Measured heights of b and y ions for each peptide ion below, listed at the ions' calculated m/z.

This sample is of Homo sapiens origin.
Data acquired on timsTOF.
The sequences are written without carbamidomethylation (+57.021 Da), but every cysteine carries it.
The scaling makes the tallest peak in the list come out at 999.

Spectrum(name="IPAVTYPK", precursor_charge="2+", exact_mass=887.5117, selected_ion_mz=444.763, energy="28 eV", mz_values=[607.345, 775.435, 508.277, 678.382, 244.166, 211.144, 381.250, 407.229], intensity_values=[999, 852, 744, 518, 501, 358, 314, 187], ann=["y5+", "y7+", "y4+", "y6+", "y2+", "b2+", "b4+", "y3+"])

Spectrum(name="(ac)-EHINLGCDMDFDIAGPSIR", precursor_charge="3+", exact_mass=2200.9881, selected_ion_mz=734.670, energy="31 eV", mz_values=[600.346, 529.309, 556.729, 614.242, 713.430, 745.290, 837.350, 488.267, 866.383, 777.340, 491.208, 472.288, 422.203, 828.457, 687.776, 801.832, 1227.477, 309.119, 981.409, 975.526, 1374.545, 536.246, 706.352, 1112.450, 1221.593, 1090.553, 649.330, 1496.651, 1489.572, 1336.620], intensity_values=[999, 841, 562, 519, 516, 459, 425, 352, 337, 310, 307, 291, 267, 255, 243, 228, 210, 164, 143, 140, 140, 134, 131, 131, 109, 106, 94, 94, 91, 82], ann=["y6+", "y5+", "b9++", "b10++", "y7+", "b12++", "b14++", "y9++", "b7+", "y14++", "b8++", "y4+", "b3+", "y8+", "b11++", "b13++", "b10+", "b2+", "b8+", "y9+", "b11+", "b4+", "b6+", "b9+", "y11+", "y10+", "b5+", "y13+", "b12+", "y12+"])

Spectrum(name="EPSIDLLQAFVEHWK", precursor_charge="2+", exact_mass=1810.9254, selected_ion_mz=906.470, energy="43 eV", mz_values=[333.192, 542.246, 845.430, 470.251, 768.414, 599.294, 1157.610, 916.468, 1044.526], intensity_values=[999, 846, 597, 541, 451, 354, 333, 278, 173], ann=["y2+", "b5+", "y6+", "y3+", "b7+", "y4+", "y9+", "y7+", "y8+"])

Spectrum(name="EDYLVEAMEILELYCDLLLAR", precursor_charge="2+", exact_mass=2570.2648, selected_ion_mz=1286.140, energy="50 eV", mz_values=[749.335, 1193.539, 620.293, 860.466, 246.156, 1306.624, 408.140, 1265.656, 1080.455, 359.240, 820.372, 1023.529, 585.408, 1136.613, 1378.740, 1435.666], intensity_values=[999, 863, 818, 781, 681, 608, 481, 472, 454, 418, 418, 409, 400, 372, 318, 318], ann=["b6+", "b10+", "b5+", "y7+", "y2+", "b11+", "b3+", "y10+", "b9+", "y3+", "b7+", "y8+", "y5+", "y9+", "y11+", "b12+"])

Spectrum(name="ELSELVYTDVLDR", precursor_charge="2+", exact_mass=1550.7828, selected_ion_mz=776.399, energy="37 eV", mz_values=[881.436, 980.505, 718.373, 1093.589, 671.361, 572.293, 330.166, 459.209, 243.134, 502.298, 403.230, 834.424, 1309.663, 1222.631, 1262.651, 617.325, 1422.747, 935.472, 290.146], intensity_values=[999, 510, 362, 310, 297, 286, 277, 237, 175, 142, 138, 119, 85, 74, 68, 61, 45, 44, 41], ann=["y7+", "y8+", "y6+", "y9+", "b6+", "b5+", "b3+", "b4+", "b2+", "y4+", "y3+", "b7+", "y11+", "y10+", "b11+", "y5+", "y12+", "b8+", "y2+"])